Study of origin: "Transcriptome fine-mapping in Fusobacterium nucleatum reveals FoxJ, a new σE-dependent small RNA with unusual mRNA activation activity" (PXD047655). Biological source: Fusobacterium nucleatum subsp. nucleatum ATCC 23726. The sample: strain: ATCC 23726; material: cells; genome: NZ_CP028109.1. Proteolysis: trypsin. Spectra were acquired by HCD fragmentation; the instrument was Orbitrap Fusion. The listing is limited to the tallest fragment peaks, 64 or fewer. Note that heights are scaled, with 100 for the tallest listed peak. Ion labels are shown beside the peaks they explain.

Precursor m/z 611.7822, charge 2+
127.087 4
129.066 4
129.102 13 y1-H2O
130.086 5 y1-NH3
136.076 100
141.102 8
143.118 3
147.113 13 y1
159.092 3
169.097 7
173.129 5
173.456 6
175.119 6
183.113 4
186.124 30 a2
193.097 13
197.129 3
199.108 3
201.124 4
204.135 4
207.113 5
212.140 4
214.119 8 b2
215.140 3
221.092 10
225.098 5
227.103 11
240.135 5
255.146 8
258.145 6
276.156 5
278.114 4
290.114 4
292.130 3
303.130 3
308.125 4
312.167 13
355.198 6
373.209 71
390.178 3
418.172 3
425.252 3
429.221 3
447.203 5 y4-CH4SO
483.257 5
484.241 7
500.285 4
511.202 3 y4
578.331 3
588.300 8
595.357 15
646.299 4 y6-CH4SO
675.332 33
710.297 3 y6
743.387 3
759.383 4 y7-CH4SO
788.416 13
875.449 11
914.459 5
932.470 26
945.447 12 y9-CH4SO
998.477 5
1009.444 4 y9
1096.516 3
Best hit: NVGELAQC(cam)GM(ox)K
Estimated probability: 70%
Alternatives: anything else - 30%
Precursor neutral mass: 1221.550 Da
Likely co-fragmented peptide: AGYGSISSQPEK [z=2] - b2 129.066, y2 276.156, b3 292.130, y3 373.209, y5 588.300, y6 675.332, y7 788.416, y8 875.449, y9 932.470